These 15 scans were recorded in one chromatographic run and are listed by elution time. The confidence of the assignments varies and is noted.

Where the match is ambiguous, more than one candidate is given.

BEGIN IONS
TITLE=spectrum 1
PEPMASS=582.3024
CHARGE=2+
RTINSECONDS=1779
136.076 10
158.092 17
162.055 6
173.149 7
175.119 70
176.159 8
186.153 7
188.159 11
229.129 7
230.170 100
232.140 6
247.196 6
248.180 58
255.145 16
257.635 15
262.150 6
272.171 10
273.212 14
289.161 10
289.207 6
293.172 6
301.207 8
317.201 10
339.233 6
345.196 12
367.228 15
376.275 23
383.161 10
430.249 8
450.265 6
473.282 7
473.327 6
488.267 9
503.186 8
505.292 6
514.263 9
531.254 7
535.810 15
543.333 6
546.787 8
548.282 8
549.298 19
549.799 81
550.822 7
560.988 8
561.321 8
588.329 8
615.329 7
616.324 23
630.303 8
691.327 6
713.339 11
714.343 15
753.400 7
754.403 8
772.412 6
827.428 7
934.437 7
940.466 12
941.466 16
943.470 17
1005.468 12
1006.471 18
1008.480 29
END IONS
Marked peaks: y(1) (175.119); y(4) (548.282); b(1) (317.201); b(3) (488.267); b(4) (616.324); y(1)-17 (158.092); y(4)-17 (531.254); a(1) (289.207); a(4) (588.329); tag ion (230.170)
Top candidate: (+229.16)-SGNQPFER
Reliability: possible, 55%
Runners-up: none of these, possible, 45%

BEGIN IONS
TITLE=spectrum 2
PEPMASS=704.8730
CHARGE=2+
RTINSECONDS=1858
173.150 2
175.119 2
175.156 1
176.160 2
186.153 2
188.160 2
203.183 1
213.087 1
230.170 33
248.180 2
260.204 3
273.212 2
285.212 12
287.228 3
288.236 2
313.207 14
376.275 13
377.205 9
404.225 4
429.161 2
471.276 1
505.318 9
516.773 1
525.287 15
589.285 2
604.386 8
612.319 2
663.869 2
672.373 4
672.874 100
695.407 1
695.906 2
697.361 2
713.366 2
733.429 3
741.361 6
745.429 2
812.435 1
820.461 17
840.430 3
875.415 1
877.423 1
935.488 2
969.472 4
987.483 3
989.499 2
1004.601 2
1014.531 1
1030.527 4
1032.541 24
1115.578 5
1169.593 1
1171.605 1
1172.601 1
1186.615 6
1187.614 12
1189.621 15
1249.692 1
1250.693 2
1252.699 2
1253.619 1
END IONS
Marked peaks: y(1) (376.275); y(2) (505.318); y(3) (604.386); y(4) (733.429); y(5) (820.461); y(6) (935.488); y(7) (1032.541); y(7)^2 (516.773); b(1) (377.205); b(3) (589.285); y(7)-18 (1014.531); b(3)-64 (525.287); b(4)-64 (612.319); b(5)-64 (741.361); b(6)-64 (840.430); b(7)-64 (969.472); precursor-64^2 (672.874); internal PDSE (429.161); tag ion (230.170)
Top candidate: (+229.16)-M(+15.99)PDSEVEK(+229.16)
Reliability: confident, 99%

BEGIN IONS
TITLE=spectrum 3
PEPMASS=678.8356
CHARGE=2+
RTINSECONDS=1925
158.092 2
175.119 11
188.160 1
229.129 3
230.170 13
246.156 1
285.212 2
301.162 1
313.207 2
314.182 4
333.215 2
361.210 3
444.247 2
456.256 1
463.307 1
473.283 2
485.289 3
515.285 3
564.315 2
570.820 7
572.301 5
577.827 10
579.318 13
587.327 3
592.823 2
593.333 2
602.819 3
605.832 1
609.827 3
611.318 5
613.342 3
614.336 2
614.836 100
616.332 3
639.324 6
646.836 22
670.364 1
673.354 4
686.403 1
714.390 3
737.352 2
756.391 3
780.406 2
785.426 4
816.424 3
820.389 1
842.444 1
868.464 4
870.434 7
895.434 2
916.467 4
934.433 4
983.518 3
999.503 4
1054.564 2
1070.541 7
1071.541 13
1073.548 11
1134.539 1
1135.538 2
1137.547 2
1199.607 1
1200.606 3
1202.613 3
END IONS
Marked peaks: y(1) (175.119); y(2) (246.156); y(4) (473.283); b(1) (361.210); b(5) (737.352); y(1)-17 (158.092); y(2)-17 (229.129); y(4)-17 (456.256); y(6)-64 (613.342); y(7)-64 (714.390); y(8)-64 (785.426); b(2)-64 (444.247); b(3)-64 (515.285); b(4)-64 (616.332); b(5)-64 (673.354); b(6)-64 (820.389); b(7)-64 (934.433); a(1) (333.215); precursor-64^2 (646.836); tag ion (230.170)
Top candidate: (+229.16)-MM(+15.99)ATGM(+15.99)NIAR
Reliability: probable, 85%
Runners-up: none of these, unlikely, 15%

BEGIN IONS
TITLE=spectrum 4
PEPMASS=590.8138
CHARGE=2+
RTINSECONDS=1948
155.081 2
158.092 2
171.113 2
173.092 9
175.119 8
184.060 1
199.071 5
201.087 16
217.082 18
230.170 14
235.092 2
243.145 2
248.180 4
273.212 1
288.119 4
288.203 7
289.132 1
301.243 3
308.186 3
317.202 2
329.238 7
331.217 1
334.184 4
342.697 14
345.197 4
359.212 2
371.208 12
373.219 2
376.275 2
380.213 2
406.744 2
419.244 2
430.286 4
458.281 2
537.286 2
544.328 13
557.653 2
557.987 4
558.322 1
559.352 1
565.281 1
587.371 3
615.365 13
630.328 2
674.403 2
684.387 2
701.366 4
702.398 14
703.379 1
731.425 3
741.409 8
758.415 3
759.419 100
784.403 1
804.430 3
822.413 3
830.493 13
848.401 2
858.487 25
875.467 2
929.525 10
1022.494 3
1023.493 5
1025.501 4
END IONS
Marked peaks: y(1) (175.119); y(8) (822.413); b(1) (359.212); b(5) (703.379); b(6) (804.430); b(7) (875.467); y(1)-17 (158.092); y(2)-17 (289.132); a(1) (331.217); tag ion (230.170)
Top candidate: (+229.16)-ESSGITAMR
Reliability: likely, 75%
Runners-up: none of these, unlikely, 25%

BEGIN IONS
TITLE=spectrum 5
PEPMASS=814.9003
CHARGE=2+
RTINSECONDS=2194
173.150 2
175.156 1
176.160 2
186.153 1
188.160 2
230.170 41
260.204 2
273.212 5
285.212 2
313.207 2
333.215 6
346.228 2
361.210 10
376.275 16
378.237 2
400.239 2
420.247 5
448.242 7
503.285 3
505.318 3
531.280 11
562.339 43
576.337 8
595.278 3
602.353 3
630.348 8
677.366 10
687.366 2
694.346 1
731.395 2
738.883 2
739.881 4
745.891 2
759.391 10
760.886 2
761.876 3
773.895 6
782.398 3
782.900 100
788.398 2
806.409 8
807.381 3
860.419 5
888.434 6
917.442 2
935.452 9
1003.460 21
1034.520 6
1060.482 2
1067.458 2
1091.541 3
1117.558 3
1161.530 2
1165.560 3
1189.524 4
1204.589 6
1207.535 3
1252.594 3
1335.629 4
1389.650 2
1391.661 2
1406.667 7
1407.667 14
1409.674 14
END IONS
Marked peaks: y(1) (376.275); y(2) (505.318); y(3) (562.339); y(4) (677.366); y(5) (806.409); y(6) (935.452); y(7) (1034.520); b(1) (361.210); b(2) (448.242); b(3) (595.278); b(4) (694.346); b(7) (1067.458); y(5)-18 (788.398); y(6)-18 (917.442); y(8)-64 (1117.558); y(9)-64 (1204.589); b(3)-64 (531.280); b(4)-64 (630.348); b(5)-64 (759.391); b(6)-64 (888.434); b(7)-64 (1003.460); b(8)-64 (1060.482); b(9)-64 (1189.524); a(1) (333.215); a(2) (420.247); precursor-64^2 (782.900); tag ion (230.170)
Top candidate: (+229.16)-MSM(+15.99)VEEDGEK(+229.16)
Reliability: likely, 75%
Runners-up: (+229.16)-M(+15.99)SMVEEDGEK(+229.16), unlikely, 25%
These differ only in where the modification sits.

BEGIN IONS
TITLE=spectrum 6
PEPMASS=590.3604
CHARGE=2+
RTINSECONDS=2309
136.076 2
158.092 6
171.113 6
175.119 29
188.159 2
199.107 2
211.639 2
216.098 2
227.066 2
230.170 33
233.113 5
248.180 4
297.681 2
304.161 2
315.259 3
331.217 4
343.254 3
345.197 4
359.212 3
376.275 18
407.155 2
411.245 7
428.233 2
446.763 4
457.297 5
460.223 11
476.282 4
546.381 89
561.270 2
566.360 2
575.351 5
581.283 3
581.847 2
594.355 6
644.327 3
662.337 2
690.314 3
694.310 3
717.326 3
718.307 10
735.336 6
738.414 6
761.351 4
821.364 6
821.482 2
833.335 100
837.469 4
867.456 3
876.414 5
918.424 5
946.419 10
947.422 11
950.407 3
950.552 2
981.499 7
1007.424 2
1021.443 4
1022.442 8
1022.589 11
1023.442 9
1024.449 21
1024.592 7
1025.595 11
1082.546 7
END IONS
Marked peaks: y(1) (175.119); y(7) (837.469); b(1) (343.254); b(2) (457.297); b(3) (594.355); b(5) (821.482); b(5)^2 (411.245); b(6)^2 (446.763); y(1)-17 (158.092); a(1) (315.259); a(3) (566.360); precursor-17^2 (581.847); tag ion (230.170)
Top candidate: (+229.16)-LNHLNALR
Reliability: likely, 80%
Runners-up: none of these, unlikely, 20%

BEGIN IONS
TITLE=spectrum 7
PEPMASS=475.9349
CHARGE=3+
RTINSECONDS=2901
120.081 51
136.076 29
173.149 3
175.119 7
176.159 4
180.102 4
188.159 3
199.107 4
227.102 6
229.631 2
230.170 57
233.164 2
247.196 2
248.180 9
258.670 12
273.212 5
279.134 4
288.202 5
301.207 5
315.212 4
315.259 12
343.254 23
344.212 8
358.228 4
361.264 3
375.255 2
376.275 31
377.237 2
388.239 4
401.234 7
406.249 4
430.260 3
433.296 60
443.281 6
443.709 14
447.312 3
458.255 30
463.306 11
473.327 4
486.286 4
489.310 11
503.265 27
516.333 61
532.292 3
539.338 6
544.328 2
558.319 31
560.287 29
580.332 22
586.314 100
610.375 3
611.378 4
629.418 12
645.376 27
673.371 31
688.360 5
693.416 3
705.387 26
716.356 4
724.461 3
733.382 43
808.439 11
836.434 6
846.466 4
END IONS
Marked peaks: y(1) (376.275); y(2) (433.296); y(3) (580.332); y(4) (693.416); b(1) (344.212); b(2) (401.234); b(3) (458.255); b(4) (586.314); b(5) (733.382); b(6) (846.466); y(3)-64 (516.333); y(4)-64 (629.418); b(5)-17 (716.356); a(3) (430.260); a(4) (558.319); a(5) (705.387); imm. F (120.081); tag ion (230.170)
Top candidate: (+229.16)-NGGQFLM(+15.99)GK(+229.16)
Reliability: confident, 99%

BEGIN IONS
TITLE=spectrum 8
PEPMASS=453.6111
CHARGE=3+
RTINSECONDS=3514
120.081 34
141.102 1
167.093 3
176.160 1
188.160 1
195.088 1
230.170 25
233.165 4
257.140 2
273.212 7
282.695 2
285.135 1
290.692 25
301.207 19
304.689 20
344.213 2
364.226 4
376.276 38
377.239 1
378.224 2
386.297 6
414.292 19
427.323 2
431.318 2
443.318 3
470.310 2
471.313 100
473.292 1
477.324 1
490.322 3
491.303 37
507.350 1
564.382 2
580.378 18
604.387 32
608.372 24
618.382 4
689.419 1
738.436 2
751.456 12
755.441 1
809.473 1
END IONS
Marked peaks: y(1) (376.276); y(3) (604.387); y(4) (751.456); b(2) (471.313); b(3) (608.372); b(3)^2 (304.689); b(4) (755.441); b(4)^2 (378.224); a(2) (443.318); a(3) (580.378); internal HF-28 (257.140); internal HF (285.135); imm. F (120.081); tag ion (230.170)
Top candidate: (+229.16)-QLHFDIK(+229.16)
Reliability: unlikely, 15%
Runners-up: (+229.16)-QLHFIDK(+229.16), unlikely, 15%; none of these, likely, 70%
The order of two neighbouring residues is in doubt.

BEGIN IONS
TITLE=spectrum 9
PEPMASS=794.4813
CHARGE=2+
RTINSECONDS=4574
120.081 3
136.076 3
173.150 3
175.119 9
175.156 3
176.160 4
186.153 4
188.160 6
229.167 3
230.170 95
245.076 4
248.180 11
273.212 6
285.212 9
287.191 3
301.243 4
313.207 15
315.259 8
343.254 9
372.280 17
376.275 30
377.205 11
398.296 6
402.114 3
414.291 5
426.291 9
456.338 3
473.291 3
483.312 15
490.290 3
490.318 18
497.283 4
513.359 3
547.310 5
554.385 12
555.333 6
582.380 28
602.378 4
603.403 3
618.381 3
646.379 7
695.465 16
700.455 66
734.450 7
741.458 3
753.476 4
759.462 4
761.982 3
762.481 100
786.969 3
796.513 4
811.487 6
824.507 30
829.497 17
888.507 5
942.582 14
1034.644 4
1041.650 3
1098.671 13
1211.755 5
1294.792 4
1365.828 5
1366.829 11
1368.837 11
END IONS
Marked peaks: y(1) (376.275); y(2) (490.318); y(3) (603.403); y(4) (700.455); y(5) (829.497); y(6) (942.582); y(7) (1041.650); y(8) (1098.671); y(9) (1211.755); b(1) (377.205); b(2) (490.290); b(3) (547.310); b(4) (646.379); b(5) (759.462); b(6) (888.507); y(2)-17 (473.291); y(5)-18 (811.487); b(2)-64 (426.291); b(3)-64 (483.312); b(4)-64 (582.380); b(5)-64 (695.465); b(5)-18 (741.458); b(6)-64 (824.507); b(8)-64 (1034.644); a(4) (618.381); precursor-64^2 (762.481); tag ion (230.170)
Top candidate: (+229.16)-M(+15.99)IGVIEPINK(+229.16)
Reliability: confident, 99%

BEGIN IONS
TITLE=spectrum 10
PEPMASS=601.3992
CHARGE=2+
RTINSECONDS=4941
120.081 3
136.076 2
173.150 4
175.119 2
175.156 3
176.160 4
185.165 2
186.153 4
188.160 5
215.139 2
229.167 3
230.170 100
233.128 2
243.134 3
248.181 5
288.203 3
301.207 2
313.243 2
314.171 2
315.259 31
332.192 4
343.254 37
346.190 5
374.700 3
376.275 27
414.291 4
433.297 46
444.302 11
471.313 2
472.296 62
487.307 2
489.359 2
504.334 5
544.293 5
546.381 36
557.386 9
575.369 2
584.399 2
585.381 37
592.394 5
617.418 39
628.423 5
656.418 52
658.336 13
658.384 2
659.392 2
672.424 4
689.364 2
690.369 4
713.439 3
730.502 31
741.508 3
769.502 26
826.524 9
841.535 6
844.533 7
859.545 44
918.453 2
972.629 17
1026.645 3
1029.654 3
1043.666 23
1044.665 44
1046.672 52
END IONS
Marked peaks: y(1) (376.275); y(2) (489.359); y(3) (546.381); y(4) (617.418); y(5) (730.502); y(6) (859.545); b(1) (343.254); b(2) (472.296); b(3) (585.381); b(4) (656.418); b(5) (713.439); b(6) (826.524); y(6)-18 (841.535); a(1) (315.259); a(2) (444.302); a(3) (557.386); a(4) (628.423); precursor-18^2 (592.394); internal EL-28 (215.139); internal EL (243.134); internal ELA (314.171); tag ion (230.170)
Top candidate: (+229.16)-LELAGLK(+229.16)
Reliability: unlikely, 35%
Runners-up: (+229.16)-LELGALK(+229.16), unlikely, 10%; none of these, possible, 55%
The order of two neighbouring residues is in doubt.

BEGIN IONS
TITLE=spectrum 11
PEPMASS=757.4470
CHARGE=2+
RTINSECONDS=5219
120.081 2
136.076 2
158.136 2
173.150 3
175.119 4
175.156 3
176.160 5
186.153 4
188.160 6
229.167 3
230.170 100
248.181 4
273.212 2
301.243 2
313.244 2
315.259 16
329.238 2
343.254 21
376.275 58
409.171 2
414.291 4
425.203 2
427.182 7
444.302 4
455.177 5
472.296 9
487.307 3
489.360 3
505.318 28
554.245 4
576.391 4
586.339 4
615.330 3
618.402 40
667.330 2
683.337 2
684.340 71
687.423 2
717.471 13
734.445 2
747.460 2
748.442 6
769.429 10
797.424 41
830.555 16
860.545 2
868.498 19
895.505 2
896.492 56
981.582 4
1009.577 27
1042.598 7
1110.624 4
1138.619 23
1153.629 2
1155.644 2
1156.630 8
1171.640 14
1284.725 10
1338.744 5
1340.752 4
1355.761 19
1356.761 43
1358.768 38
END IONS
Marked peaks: y(1) (376.275); y(2) (505.318); y(3) (618.402); y(4) (747.460); y(7) (1171.640); b(1) (343.254); b(2) (444.302); b(5) (896.492); b(6) (1009.577); b(7) (1138.619); y(2)-18 (487.307); y(7)-18 (1153.629); a(1) (315.259); a(6) (981.582); a(7) (1110.624); precursor-18^2 (748.442); tag ion (230.170)
Top candidate: (+229.16)-ITWHELEK(+229.16)
Reliability: possible, 55%
Runners-up: none of these, possible, 45%

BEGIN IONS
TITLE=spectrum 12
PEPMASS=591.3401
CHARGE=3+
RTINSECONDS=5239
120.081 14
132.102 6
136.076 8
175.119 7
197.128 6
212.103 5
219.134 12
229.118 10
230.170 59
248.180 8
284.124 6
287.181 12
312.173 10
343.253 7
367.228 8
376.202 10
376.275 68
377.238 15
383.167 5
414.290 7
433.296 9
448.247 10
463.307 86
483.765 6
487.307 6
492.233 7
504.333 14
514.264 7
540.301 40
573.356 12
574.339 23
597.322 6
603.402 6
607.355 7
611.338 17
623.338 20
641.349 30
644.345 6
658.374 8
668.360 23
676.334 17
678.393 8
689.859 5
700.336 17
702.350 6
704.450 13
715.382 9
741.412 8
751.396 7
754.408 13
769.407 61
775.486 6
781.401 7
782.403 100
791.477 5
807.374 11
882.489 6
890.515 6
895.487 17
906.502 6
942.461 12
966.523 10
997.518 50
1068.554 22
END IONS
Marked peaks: y(1) (376.275); y(2) (463.307); y(4) (704.450); y(5) (775.486); y(6) (890.515); b(1) (377.238); b(2) (540.301); b(3) (641.349); b(4) (769.407); b(5) (882.489); b(6) (997.518); b(7) (1068.554); y(3)-18 (573.356); y(3)-17 (574.339); y(3)-18^2 (287.181); b(3)-18 (623.338); b(4)-18 (751.396); a(4) (741.412); internal LD (229.118); imm. F (120.081); imm. Y (136.076); tag ion (230.170)
Top candidate: (+229.16)-FYTQLDALQSK(+229.16)
Reliability: confident, 99%

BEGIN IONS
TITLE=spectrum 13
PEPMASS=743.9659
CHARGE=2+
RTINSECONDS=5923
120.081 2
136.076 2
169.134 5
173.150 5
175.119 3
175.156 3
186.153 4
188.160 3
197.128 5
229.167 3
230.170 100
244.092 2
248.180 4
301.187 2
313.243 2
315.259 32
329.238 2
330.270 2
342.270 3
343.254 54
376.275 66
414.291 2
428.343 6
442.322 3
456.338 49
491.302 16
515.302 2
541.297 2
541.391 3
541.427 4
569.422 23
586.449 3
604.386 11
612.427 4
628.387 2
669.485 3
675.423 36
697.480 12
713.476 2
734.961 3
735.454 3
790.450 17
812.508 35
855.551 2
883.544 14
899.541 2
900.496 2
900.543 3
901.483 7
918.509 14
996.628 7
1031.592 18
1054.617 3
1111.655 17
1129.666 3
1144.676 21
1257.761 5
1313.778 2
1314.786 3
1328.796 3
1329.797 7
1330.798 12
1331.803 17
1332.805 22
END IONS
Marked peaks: y(1) (376.275); y(2) (491.302); y(3) (604.386); y(4) (675.423); y(9) (1144.676); b(1) (343.254); b(2) (442.322); b(4) (628.387); b(6) (812.508); b(7) (883.544); b(8) (996.628); b(9) (1111.655); a(1) (315.259); a(7) (855.551); precursor-18^2 (734.961); precursor-17^2 (735.454); tag ion (230.170)
Top candidate: (+229.16)-IVADLAALDK(+229.16)
Reliability: probable, 90%

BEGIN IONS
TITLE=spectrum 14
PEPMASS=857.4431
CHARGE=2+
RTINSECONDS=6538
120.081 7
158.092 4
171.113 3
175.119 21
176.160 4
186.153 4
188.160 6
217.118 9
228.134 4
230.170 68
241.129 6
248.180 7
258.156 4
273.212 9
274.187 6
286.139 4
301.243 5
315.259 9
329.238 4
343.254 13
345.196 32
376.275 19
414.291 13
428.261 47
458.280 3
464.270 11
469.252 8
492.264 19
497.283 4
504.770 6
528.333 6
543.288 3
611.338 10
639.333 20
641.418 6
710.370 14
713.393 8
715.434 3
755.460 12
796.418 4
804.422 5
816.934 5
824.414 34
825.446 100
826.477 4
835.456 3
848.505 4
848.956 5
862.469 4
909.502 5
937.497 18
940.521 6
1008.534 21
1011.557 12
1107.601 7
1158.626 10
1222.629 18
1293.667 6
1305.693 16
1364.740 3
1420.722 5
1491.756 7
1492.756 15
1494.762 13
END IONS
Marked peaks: y(1) (175.119); b(1) (345.196); b(2) (492.264); b(3) (639.333); b(4) (710.370); b(5) (824.414); b(6) (937.497); b(7) (1008.534); b(8) (1107.601); b(9) (1222.629); b(10) (1293.667); y(1)-17 (158.092); y(2)-64 (258.156); y(4)-64 (428.261); y(5)-64 (543.288); y(7)-64 (713.393); y(8)-64 (826.477); y(9)-64 (940.521); y(10)-64 (1011.557); y(11)-64 (1158.626); y(12)-64 (1305.693); a(2) (464.270); a(3) (611.338); a(5) (796.418); a(6) (909.502); precursor-64^2 (825.446); internal AVD (286.139); imm. F (120.081); tag ion (230.170)
Top candidate: (+229.16)-DFFANLAVDAVM(+15.99)R
Reliability: confident, 99%

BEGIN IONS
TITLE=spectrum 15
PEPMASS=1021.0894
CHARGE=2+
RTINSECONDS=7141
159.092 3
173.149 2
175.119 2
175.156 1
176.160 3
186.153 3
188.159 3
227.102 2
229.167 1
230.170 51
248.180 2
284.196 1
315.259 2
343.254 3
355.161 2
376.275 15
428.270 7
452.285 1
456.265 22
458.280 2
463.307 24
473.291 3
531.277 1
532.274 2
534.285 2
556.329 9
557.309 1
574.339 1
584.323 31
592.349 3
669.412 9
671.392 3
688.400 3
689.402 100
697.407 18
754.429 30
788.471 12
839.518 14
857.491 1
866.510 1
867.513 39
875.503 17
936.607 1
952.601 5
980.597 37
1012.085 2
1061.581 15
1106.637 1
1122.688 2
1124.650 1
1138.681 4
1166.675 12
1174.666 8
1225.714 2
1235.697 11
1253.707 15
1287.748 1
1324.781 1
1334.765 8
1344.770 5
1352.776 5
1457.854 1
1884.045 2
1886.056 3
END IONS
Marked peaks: y(1) (376.275); y(2) (463.307); y(3) (592.349); y(4) (689.402); y(5) (788.471); y(6) (875.503); y(7) (1061.581); y(8) (1174.666); y(9) (1287.748); y(10) (1344.770); y(11) (1457.854); b(2) (456.265); b(3) (584.323); b(4) (697.407); b(5) (754.429); b(6) (867.513); b(7) (980.597); b(8) (1166.675); b(9) (1253.707); b(10) (1352.776); y(3)-18 (574.339); y(4)-18 (671.392); y(6)-18 (857.491); b(9)-18 (1235.697); b(10)-18 (1334.765); a(2) (428.270); a(3) (556.329); a(4) (669.412); a(6) (839.518); a(7) (952.601); a(8) (1138.681); a(9) (1225.714); a(10) (1324.781); precursor-18^2 (1012.085); internal PE (227.102); internal LGL (284.196); imm. W (159.092); tag ion (230.170)
Top candidate: (+229.16)-PEQLGLLWSVPESK(+229.16)
Reliability: confident, 99%

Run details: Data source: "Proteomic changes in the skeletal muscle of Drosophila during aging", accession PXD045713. The sample analysed here came from Drosophila melanogaster. Experimental condition: run type: fraction series; strain: w1118; material: thorax (skeletal muscle), male; mixed conditions: age 1 week and 8 weeks; fraction: 6. Digestion protease: trypsin. Recorded with HCD fragmentation (instrument: Orbitrap Fusion).